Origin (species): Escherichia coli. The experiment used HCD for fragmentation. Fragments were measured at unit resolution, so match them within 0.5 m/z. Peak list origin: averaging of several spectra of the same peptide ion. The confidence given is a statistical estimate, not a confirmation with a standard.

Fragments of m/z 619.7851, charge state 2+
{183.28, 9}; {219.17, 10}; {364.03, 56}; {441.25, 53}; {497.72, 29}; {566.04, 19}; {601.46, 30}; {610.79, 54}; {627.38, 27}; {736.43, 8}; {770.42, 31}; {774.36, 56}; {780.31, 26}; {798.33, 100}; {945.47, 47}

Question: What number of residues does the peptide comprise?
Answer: The peptide is 9 residues long.

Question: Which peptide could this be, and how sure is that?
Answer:
- Q(pyro)DHTFWFFK [0.99]

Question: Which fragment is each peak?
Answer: 798.33 (b_6) | 364.03 (b_3) | 774.36 (y_5) | 610.79 (parent-H2O(2+)) | 441.25 (y_3) | 945.47 (b_7) | 497.72 (y_7-H2O(2+)) | 627.38 (y_4) | 780.31 (b_6-H2O)

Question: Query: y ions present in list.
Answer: y3, y4 and y5.

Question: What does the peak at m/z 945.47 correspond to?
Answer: The signal at m/z 945.47 corresponds to b_7, namely the first 7 residues (QDHTFWF), charge 1+.